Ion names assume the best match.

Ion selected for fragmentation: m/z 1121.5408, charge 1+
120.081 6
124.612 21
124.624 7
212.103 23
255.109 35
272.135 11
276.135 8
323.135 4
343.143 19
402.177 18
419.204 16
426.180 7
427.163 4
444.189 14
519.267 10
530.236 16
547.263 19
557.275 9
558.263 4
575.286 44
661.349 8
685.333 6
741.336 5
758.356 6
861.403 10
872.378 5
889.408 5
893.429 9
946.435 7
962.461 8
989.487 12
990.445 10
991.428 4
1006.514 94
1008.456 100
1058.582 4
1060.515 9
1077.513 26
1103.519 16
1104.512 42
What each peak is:
575.286: y5
1006.514: y8
272.135: b2
419.204: b3
547.263: b4
758.356: b6
990.445: b8
557.275: y5-H2O
558.263: y5-NH3
685.333: y6-H2O
989.487: y8-NH3
530.236: b4-NH3
741.336: b6-NH3
872.378: b7-NH3
519.267: a4
1104.512: precursor-NH3
212.103: internal PN
276.135: internal FQ
343.143: internal PNM
444.189: internal PNMT
120.081: immonium F
Peptide call: DRFQPNMTL
Chance of being right: 99%
Mods: none
Calculated monoisotopic mass: 1120.5335 Da
Error: -0.0 ppm
Bonds covered: 6 of 8
From protein: Proteasome subunit beta type-10 (PSMB10, P40306)
Protein positions: 179-187
Stretches of unproven order: P5-N6, M7-T8

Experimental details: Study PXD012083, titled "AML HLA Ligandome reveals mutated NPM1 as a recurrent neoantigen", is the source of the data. Source organism: Homo sapiens. Cell lysis, HLA class I capture with W6/32 or HLA-DR capture with L243 on Protein A Sepharose, acetic acid elution, MWCO filtration, C18 StageTip desalting; nanoLC-MS/MS on in-house C18 columns, Orbitrap Elite (patients) or Fusion Lumos (cell lines). Recorded for this sample: clinical group: acute myeloid leukemia; extract: HLA-bound peptides (immunoprecipitation). The peptides went into the measurement without being digested by a protease. Dissociation method: HCD.